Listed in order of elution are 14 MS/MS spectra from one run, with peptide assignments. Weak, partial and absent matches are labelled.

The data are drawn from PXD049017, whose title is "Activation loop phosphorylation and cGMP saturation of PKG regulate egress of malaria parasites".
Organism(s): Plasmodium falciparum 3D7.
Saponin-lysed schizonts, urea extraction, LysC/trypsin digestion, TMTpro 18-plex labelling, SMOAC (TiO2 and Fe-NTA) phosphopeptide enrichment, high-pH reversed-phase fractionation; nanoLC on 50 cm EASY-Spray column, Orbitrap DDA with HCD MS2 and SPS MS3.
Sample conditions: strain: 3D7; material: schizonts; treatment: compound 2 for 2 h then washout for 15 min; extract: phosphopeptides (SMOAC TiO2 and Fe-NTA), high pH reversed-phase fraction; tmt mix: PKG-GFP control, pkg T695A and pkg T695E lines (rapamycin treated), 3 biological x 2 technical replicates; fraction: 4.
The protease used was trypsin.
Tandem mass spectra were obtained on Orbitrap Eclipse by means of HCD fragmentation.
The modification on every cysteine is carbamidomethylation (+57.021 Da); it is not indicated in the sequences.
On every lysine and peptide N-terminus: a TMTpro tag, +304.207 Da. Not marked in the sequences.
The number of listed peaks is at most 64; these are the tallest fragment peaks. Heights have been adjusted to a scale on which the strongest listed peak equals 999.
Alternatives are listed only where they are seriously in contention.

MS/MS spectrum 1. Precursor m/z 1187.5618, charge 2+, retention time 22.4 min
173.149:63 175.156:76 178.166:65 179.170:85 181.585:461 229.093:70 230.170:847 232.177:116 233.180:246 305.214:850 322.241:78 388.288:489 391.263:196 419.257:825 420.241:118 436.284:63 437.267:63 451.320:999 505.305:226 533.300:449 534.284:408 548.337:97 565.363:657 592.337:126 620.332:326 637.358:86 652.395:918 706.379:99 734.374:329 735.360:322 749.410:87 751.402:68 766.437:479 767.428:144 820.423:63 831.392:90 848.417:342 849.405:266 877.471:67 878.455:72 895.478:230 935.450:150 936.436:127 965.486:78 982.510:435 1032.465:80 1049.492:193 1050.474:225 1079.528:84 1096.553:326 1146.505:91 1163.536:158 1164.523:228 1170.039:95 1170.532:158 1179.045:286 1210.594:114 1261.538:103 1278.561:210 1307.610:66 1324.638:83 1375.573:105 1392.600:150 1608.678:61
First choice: NNSNNSN(deam)NNNSENSNK (more likely than not, 80%); else NNSNN(deam)SNNNNSENSNK (less likely, 10%); else NNSN(deam)NSNNNNSENSNK (less likely, 5%)
The peaks do not settle the modification site.
Annotation under the best match:
451.320: y1
652.395: y3
305.214: whole tag
419.257: b1
565.363: y2
766.437: y4
533.300: b2
982.510: y6
848.417: b5
734.374: b4
1096.553: y7
620.332: b3
1179.045: prec-NH3 2+
895.478: y5
1164.523: b8
505.305: a2
1050.474: b7
1278.561: b9
391.263: a1
1392.600: b10
935.450: b6
592.337: a3
1210.594: y8
1375.573: b10-NH3
1261.538: b9-NH3
706.379: a4
548.337: y2-NH3
1146.505: b8-H2O
831.392: b5-NH3
749.410: y4-NH3
1079.528: y7-NH3
1324.638: y9
1032.465: b7-H2O
965.486: y6-NH3
878.455: y5-NH3
229.093: int. NN
877.471: y5-H2O
1307.610: y9-NH3
820.423: a5
1608.678: b12

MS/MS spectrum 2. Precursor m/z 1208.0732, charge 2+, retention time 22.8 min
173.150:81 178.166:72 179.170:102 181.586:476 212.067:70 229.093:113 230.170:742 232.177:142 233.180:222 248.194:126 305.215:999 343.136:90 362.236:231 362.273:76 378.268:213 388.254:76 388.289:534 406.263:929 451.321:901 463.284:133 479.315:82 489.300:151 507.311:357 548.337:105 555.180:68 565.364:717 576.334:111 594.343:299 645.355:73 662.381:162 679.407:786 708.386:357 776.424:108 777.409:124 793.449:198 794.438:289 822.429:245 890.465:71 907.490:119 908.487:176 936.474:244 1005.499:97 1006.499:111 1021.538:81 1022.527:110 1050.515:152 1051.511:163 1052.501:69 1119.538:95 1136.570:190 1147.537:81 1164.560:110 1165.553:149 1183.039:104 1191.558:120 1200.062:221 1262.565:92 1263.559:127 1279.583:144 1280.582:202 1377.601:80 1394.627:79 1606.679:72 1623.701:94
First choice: TTSNNNNNDN(deam)NNNNNK (about even, 50%); else TTSNNNNNDNNNN(deam)NNK (less likely, 20%); else TTSNNNNNDNN(deam)NNNNK (less likely, 20%); else TTSNNNNNDNNN(deam)NNNK (less likely, 10%)
The peaks do not settle the modification site.
Annotation under the best match:
305.215: whole tag
406.263: b1
451.321: y1
679.407: y3
565.364: y2
507.311: b2
708.386: b4
594.343: b3
794.438: a5
822.429: b5
936.474: b6
378.268: a1
1280.582: b9 isotope
793.449: y4
1136.570: y7
1051.511: b7 isotope
662.381: y3-NH3
1050.515: b7
489.300: b2-H2O
1165.553: b8 isotope
1279.583: b9
1263.559: b9-NH3 isotope
907.490: y5
229.093: int. NN
576.334: b3-H2O
1022.527: a7
1164.560: b8
776.424: y4-NH3
548.337: y2-NH3
1119.538: y7-NH3
1262.565: b9-NH3
343.136: int. NNN
479.315: a2
1147.537: b8-NH3
1021.538: y6
890.465: y5-NH3

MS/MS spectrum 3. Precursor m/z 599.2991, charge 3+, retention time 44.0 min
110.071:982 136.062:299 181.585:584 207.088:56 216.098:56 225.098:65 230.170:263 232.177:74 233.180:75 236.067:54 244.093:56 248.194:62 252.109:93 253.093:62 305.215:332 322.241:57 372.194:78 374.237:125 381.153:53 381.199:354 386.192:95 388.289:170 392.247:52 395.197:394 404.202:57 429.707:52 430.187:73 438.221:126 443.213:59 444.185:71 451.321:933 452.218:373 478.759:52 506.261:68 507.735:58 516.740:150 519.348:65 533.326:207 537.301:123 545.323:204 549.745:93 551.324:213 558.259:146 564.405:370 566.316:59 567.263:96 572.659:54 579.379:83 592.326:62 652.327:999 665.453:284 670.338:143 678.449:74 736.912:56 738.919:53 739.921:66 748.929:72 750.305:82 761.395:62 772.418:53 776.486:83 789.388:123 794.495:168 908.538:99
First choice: S(ph)YDHNETIK at M+1 (highly likely, 90%)
Modified residues: phosphorylation on S1 | Elemental formula: C63[13C]14H122N15[15N]4O27P | Residues the ladder does not order: S1-D3
Annotation:
652.327: b3-H3PO4
110.071: Imm-H
451.321: y1
395.197: b4-H3PO4 2+
452.218: b5-H3PO4 2+
564.405: y2
305.215: whole tag
665.453: y3
794.495: y4
516.740: b6-H3PO4 2+
789.388: b4-H3PO4
537.301: b2-H3PO4
908.538: y5
567.263: b7-H3PO4 2+
252.109: int. HN
776.486: y4-H2O
750.305: b3
444.185: b4 2+
225.098: int. DH-CO
253.093: int. DH
566.316: prec-H3PO4 3+
216.098: int. NE-CO
244.093: int. NE
381.153: int. HNE

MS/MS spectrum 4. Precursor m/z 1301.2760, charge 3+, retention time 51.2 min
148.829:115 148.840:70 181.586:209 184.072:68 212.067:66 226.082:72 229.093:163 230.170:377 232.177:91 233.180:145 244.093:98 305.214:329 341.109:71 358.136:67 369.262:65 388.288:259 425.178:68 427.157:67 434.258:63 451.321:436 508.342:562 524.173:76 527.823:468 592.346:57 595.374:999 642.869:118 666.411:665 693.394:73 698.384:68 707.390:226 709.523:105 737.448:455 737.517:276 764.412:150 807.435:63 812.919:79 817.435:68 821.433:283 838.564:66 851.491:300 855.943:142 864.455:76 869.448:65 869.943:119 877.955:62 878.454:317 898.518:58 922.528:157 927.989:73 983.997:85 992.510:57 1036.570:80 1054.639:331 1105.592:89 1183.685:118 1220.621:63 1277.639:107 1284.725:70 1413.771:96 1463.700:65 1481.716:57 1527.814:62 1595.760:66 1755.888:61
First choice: KTTDETENNNVENNEAN(deam)GDS(ph)NANAASGK (highly likely, 85%)
Modified residues: deamidation on N17 and phosphorylation on S20 | Elemental formula: C135[13C]21H253N40[15N]6O67P | Mass error: -0.2 ppm | Residues the ladder does not order: T3-D4, N13-S20
Annotation:
595.374: y3
666.411: y4
508.342: y2
527.823: b4 2+
737.448: y5
451.321: y1
1054.639: b4
305.214: whole tag
878.454: b10 2+
851.491: y6
821.433: b9 2+
737.517: b1
707.390: b7 2+
229.093: int. NN
922.528: y7
764.412: b8 2+
869.943: b10-NH3 2+
1183.685: b5
642.869: b6 2+
1277.639: y11-H3PO4
709.523: a1
244.093: int. EN
1413.771: b7
1105.592: y9-H3PO4
983.997: b12-NH3 2+
1036.570: y8
812.919: b9-NH3 2+
927.989: b11 2+
226.082: int. EN-H2O
1284.725: b6
698.384: b7-H2O 2+
358.136: int. ENN
838.564: b2
369.262: b1 2+
869.448: b10-H2O 2+
1463.700: y13-H3PO4
1220.621: y10-H3PO4
1527.814: b8
1755.888: b10
592.346: b5 2+
992.510: b12 2+

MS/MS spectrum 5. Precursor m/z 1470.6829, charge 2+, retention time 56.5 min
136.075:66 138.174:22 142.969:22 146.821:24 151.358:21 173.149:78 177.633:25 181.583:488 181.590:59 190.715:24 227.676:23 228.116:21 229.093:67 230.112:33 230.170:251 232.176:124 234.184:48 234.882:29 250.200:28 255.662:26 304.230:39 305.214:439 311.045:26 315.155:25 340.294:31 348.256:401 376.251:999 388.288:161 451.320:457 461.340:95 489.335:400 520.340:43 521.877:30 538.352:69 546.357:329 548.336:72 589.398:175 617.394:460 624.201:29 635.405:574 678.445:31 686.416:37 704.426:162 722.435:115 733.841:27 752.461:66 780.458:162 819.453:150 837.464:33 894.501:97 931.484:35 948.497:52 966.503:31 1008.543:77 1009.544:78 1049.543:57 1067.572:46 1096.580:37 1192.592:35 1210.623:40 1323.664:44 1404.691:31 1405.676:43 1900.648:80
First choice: AIGAYNNSNNNNNQT(ph)EDSPSK (highly likely, 90%); else AIGAYNNSNNNNNQTEDS(ph)PSK (less likely, 5%)
The peaks do not settle the modification site.
Modified residues: phosphorylation on T15 | Elemental formula: C105[13C]14H189N32[15N]4O48P | Mass error: -1.1 ppm | Residues the ladder does not order: S8-N10, N11-T15
Annotation under the best match:
376.251: b1
635.405: y3
617.394: b4
451.320: y1
305.214: whole tag
348.256: a1
489.335: b2
546.357: b3
589.398: a4
780.458: b5
704.426: y4-H2O
819.453: y5-H2O
722.435: y4
894.501: b6
461.340: a2
1009.544: b7 isotope
1008.543: b7
538.352: y2
229.093: int. NN
752.461: a5
136.075: Imm-Y
1049.543: y7-H3PO4
948.497: y6-H2O
1323.664: b10
1405.676: y10-H3PO4
520.340: y2-H2O
1192.592: b9-NH3
837.464: y5
966.503: y6

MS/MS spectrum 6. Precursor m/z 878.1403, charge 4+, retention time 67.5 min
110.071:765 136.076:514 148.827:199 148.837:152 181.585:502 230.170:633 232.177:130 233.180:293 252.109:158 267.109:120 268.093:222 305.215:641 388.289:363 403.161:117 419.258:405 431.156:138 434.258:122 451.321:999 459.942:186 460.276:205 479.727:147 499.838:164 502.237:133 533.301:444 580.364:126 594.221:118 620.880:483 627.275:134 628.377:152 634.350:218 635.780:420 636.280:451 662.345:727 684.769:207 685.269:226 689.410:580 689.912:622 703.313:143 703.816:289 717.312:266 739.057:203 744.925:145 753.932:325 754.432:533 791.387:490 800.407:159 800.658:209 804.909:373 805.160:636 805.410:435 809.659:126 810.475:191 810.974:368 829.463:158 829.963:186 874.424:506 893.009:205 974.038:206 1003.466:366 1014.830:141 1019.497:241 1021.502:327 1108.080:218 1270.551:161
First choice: NNEET(ph)ETS(ph)DY(ph)YIEHNENKK (less likely, 35%); else NNEET(ph)ETS(ph)DYY(ph)IEHNENKK (less likely, 25%); else NNEET(ph)ET(ph)S(ph)DYYIEHNENKK (less likely, 20%); else NNEET(ph)ET(ph)SDY(ph)YIEHNENKK (less likely, 5%)
The peaks do not settle the modification site.
Annotation under the best match:
451.321: y1
110.071: Imm-H
662.345: b3
305.215: whole tag
689.912: y6 2+ isotope
689.410: y6 2+
754.432: y7 2+ isotope
136.076: Imm-Y
874.424: b5-H3PO4
791.387: b4
620.880: y5 2+
533.301: b2
419.258: b1
810.974: y8 2+ isotope
1003.466: b6-H3PO4
753.932: y7 2+
634.350: a3
460.276: y6 3+ isotope
810.475: y8 2+
459.942: y6 3+
744.925: y7-H2O 2+

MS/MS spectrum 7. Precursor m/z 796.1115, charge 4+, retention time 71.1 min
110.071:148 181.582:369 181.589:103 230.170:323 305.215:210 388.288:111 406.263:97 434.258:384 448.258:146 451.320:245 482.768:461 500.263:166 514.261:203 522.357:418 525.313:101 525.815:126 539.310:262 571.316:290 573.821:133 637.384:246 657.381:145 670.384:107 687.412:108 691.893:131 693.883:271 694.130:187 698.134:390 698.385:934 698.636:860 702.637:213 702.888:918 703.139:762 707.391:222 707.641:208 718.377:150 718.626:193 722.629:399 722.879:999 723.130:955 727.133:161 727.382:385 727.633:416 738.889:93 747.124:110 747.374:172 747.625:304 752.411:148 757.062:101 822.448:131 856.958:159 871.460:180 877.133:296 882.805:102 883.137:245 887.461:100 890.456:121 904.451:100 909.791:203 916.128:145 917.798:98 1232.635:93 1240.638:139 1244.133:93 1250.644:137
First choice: EHVS(ph)RS(ph)IS(ph)FNS(ph)EKDDAK (highly likely, 95%)
Modified residues: phosphorylation on S4, phosphorylation on S6, phosphorylation on S8 and phosphorylation on S11 | Elemental formula: C105[13C]21H208N28[15N]6O52P4 | Mass error: +0.5 ppm | Residues the ladder does not order: S4-S11, E12-K13
Annotation:
522.357: y2
434.258: b1
571.316: b2
637.384: y3
451.320: y1
305.215: whole tag
752.411: y4
110.071: Imm-H
448.258: b5-H3PO4 2+
657.381: y6 2+
822.448: y9-H3PO4 2+
691.893: y7-H3PO4 2+
670.384: b3
406.263: a1

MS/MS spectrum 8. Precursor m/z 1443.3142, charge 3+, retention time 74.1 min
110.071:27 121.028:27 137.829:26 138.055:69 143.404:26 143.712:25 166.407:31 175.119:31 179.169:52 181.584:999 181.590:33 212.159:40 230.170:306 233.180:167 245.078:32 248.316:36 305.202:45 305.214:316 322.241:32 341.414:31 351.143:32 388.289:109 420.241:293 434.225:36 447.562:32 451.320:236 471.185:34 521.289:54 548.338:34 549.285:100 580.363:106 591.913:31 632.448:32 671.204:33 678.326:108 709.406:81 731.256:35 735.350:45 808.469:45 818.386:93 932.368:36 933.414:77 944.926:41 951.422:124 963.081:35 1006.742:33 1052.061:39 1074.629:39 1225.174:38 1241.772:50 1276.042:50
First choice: DEEGTDYEEDT(ph)DDS(ph)DKDEETKVEEK at M+1 (less likely, 25%); else DEEGTDYEEDTDDS(ph)DKDEET(ph)KVEEK at M+1 (less likely, 20%); else DEEGTDYEEDT(ph)DDSDKDEET(ph)KVEEK at M+1 (less likely, 15%); else DEEGTDY(ph)EEDTDDS(ph)DKDEETKVEEK at M+1 (less likely, 10%)
The peaks do not settle the modification site.
Annotation under the best match:
305.214: whole tag
420.241: b1
451.320: y1
951.422: b6
678.326: b3
580.363: y2
549.285: b2
818.386: b5-H2O
709.406: y3
933.414: b6-H2O
521.289: a2
808.469: y4
735.350: b4

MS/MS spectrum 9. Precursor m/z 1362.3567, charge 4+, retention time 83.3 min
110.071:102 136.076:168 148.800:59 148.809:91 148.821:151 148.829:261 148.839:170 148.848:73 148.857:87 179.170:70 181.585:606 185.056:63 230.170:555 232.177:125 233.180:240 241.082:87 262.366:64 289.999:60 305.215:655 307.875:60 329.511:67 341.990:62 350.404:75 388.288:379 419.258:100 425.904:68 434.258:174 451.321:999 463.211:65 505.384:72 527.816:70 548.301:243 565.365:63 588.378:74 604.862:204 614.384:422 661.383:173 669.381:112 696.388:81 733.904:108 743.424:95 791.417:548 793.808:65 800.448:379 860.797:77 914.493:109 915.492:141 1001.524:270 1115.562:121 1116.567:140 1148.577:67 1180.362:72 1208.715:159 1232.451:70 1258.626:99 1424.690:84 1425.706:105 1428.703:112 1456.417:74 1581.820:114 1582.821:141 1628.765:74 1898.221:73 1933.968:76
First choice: ENIKDEEDPEAET(ph)NDKSNAS(ph)NNICDDM(ox)YNSNGEYK at M+1 (less likely, 20%); else ENIKDEEDPEAET(ph)NDKS(ph)NASNNICDDM(ox)YNSNGEYK at M+1 (less likely, 20%); else ENIKDEEDPEAETNDKS(ph)NAS(ph)NNICDDM(ox)YNSNGEYK at M+1 (less likely, 20%); else ENIKDEEDPEAET(ph)NDKSNASNNICDDM(ox)Y(ph)NSNGEYK at M+1 (less likely, 5%)
The peaks do not settle the modification site.
Annotation under the best match:
451.321: y1
305.215: whole tag
791.417: b8 2+
614.384: y2
800.448: y4
1001.524: y6
548.301: b2
604.862: b5 2+
434.258: b1
661.383: b3
136.076: Imm-Y
1208.715: b5
915.492: y5 isotope
1582.821: b8 isotope
1116.567: y7 isotope
1115.562: y7
1581.820: b8
669.381: b6 2+
914.493: y5
733.904: b7 2+
1425.706: b16 2+
743.424: y3

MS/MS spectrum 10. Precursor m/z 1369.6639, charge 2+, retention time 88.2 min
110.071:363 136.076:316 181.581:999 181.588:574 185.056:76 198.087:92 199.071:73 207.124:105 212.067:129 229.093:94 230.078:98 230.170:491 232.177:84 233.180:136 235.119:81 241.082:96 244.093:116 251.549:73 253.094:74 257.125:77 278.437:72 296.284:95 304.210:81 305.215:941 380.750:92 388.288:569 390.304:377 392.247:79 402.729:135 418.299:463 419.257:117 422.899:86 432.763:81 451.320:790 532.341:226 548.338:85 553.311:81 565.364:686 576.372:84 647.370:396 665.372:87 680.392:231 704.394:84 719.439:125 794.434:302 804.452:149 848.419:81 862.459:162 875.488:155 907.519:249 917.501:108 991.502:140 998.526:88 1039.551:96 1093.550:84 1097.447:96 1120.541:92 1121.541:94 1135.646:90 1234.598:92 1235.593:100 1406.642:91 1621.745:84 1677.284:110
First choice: LNDTNEENS(ph)TTNILNDNK at M+1 (about even, 45%); else LNDTNEENST(ph)TNILNDNK at M+1 (less likely, 30%); else LNDTNEENSTT(ph)NILNDNK at M+1 (less likely, 20%)
The peaks do not settle the modification site.
Annotation under the best match:
305.215: whole tag
451.320: y1
565.364: y2
418.299: b1
647.370: b3
390.304: a1
794.434: y4
907.519: y5
680.392: y3
532.341: b2
862.459: b5
991.502: b6
1235.593: b8 isotope
1121.541: b7 isotope
1120.541: b7
1234.598: b8
548.338: y2-NH3

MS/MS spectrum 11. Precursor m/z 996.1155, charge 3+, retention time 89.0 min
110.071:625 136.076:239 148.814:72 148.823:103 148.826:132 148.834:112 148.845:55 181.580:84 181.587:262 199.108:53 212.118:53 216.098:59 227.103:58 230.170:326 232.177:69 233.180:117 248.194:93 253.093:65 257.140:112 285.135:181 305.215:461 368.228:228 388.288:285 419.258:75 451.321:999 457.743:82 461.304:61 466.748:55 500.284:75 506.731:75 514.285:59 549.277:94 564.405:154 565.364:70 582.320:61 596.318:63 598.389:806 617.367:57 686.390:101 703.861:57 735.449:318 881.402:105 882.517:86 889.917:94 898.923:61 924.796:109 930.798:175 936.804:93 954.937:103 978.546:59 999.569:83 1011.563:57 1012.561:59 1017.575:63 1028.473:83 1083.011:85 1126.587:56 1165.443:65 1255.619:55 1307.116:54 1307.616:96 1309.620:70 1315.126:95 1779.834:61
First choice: SRS(ph)S(ph)NNIYTNEEDEFHFK at M+1 (less likely, 25%); else SRS(ph)SNNIY(ph)TNEEDEFHFK at M+1 (less likely, 20%); else S(ph)RSS(ph)NNIYTNEEDEFHFK at M+1 (less likely, 15%); else S(ph)RSSNNIY(ph)TNEEDEFHFK at M+1 (less likely, 10%)
The peaks do not settle the modification site.
Annotation under the best match:
451.321: y1
598.389: y2
110.071: Imm-H
305.215: whole tag
735.449: y3
136.076: Imm-Y
368.228: y3 2+
285.135: int. FH
257.140: int. FH-CO
881.402: b12-H3PO4 2+
882.517: y4
506.731: b6-H3PO4 2+
216.098: int. TN
1012.561: y5 isotope
1011.563: y5
617.367: b3-H3PO4
1126.587: y6
1255.619: y7

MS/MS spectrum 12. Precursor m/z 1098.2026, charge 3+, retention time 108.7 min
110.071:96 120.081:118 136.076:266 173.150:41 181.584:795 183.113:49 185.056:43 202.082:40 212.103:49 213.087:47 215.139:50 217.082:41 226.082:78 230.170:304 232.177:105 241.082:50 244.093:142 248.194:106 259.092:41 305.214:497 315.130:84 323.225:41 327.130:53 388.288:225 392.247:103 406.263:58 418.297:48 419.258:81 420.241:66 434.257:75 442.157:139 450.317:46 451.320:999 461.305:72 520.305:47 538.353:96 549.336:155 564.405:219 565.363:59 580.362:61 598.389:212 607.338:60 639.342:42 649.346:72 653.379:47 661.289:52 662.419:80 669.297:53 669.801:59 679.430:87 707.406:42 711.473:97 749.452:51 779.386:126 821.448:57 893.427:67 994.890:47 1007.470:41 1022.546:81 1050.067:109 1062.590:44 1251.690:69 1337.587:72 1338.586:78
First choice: TNSGDNNSNEINEAFEPNDDVLFK at M+1 (highly likely, 85%)
Modified residues: only the fixed ones | Elemental formula: C128[13C]14H217N33[15N]4O52 | Residues the ladder does not order: G4-D5, S8-E10, I11-E16, P17-V21
Annotation:
451.320: y1
305.214: whole tag
598.389: y2
442.157: int. PNDD
779.386: b5
120.081: Imm-F
711.473: y3
315.130: int. NEA
1338.586: b10 isotope
1337.587: b10
1251.690: y8
893.427: b6
607.338: b3
406.263: b1
327.130: int. PND
520.305: b2
1007.470: b7

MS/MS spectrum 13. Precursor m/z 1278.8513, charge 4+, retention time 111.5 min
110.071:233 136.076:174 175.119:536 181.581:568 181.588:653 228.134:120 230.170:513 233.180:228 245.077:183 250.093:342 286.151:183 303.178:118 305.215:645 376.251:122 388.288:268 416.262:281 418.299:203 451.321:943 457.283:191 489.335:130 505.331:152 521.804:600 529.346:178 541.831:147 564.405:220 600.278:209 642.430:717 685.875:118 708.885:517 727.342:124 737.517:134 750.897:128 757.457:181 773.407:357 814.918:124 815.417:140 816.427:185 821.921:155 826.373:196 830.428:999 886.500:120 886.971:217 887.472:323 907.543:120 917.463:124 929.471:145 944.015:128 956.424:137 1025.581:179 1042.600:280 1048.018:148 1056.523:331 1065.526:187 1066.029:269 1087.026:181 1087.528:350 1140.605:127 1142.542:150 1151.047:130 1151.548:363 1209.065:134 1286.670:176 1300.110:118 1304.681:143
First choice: KNTEGYDENILNDEGNLS(ph)DEGEEVEEENVDERDLILQR at M+2 (more likely than not, 65%); else KNTEGYDENILNDEGNLS(ph)DEGEEVEEEN(deam)VDERDLILQR at M+1 (less likely, 15%); else KNTEGYDENILN(deam)DEGNLS(ph)DEGEEVEEENVDERDLILQR at M+1 (less likely, 5%)
The extra dalton could be deamidation or an isotope peak.
Annotation under the best match:
830.428: b9 2+
642.430: y5
305.215: whole tag
521.804: y8 2+
175.119: y1
708.885: b7 2+
1151.548: y19 2+ isotope
773.407: b8 2+
887.472: b10 2+ isotope
416.262: y3
1042.600: y8
886.971: b10 2+
457.283: y7 2+
245.077: int. DE
286.151: y2-NH3
757.457: y6
1025.581: y8-NH3
529.346: y4
136.076: Imm-Y
821.921: b9-NH3 2+
815.417: y13 2+ isotope
956.424: y24 3+
737.517: b1
1151.047: y19 2+
1140.605: y9-NH3
814.918: y13 2+
228.134: int. NI
303.178: y2
685.875: y11 2+

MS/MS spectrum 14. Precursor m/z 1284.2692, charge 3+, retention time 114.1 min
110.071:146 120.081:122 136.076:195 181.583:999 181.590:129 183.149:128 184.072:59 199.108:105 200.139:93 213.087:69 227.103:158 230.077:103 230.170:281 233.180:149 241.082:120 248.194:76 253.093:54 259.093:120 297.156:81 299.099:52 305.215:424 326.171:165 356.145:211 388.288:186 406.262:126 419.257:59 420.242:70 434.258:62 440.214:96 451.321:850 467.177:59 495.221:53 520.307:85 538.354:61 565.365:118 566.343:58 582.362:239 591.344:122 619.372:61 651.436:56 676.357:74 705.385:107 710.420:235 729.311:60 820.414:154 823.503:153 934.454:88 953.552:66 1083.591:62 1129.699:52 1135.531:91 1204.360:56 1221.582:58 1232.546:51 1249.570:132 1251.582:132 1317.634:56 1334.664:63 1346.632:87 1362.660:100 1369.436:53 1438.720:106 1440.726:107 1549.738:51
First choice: TNANDNSNNLPIDNS(ph)SNIEPEEMEIQMK at M+1 (about even, 50%); else TNANDNSNNLPIDNSS(ph)NIEPEEMEIQMK at M+1 (about even, 45%)
The peaks do not settle the modification site.
Annotation under the best match:
451.321: y1
305.215: whole tag
582.362: y2
710.420: y3
356.145: int. EPE
326.171: int. PID
820.414: b5
823.503: y4
1249.570: b9
406.262: b1
591.344: b3
705.385: b4
1438.720: y9
1362.660: b10
440.214: int. PIDN
1135.531: b8
934.454: b6
520.307: b2
1334.664: a10
1083.591: y6
729.311: int. PEEMEI
1221.582: a9
1232.546: b9-NH3